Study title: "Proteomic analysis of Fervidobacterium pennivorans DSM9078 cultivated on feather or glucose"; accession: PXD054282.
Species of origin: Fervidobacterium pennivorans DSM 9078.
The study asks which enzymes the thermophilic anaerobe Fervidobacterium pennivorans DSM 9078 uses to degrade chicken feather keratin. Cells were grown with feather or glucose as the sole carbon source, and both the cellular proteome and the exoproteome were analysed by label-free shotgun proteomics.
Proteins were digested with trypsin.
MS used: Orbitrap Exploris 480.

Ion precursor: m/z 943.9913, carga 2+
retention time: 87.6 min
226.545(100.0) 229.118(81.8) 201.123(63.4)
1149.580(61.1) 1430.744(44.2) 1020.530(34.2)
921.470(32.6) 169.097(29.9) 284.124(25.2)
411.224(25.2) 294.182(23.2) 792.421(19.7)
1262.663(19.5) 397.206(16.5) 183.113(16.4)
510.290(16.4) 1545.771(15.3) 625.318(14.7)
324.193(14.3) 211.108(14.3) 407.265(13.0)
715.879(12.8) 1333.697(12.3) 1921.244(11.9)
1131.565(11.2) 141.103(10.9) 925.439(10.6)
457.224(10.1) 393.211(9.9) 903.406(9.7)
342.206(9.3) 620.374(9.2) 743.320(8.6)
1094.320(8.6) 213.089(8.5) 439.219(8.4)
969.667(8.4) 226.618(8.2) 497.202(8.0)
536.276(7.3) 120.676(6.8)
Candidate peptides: {"EVIDPAIEVEGDNVIFK": "99%"}
Modifications: none; Formula: C85H135N19O29; Calculated monoisotopic mass: 1885.9673 Da; Precursor mass error: +0.4 ppm; Matched intensity: 75%; Backbone bonds with an ion: 12 of 16; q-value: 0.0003; Protein's organism: Fervidobacterium pennivorans; Order taken from the database: E1-V2, G11-D12, N13-V14, F16-K17
Ion assignments: 141.10 int PA-28, 169.10 int PA, 201.12 a2, 211.11 b2-18, 229.12 b2, 284.12 int DPA, 294.18 y2, 324.19 b3-18, 342.21 b3, 397.21 int IDPA, 407.27 y3, 411.22 int PAIE, 439.22 b4-18, 457.22 b4, 510.29 int PAIEV, 536.28 b5-18, 620.37 y5, 625.32 b6, 715.88 y13(2+), 792.42 y7, 921.47 y8, 1020.53 y9, 1131.57 y10-18, 1149.58 y10, 1262.66 y11, 1333.70 y12, 1430.74 y13, 1545.77 y14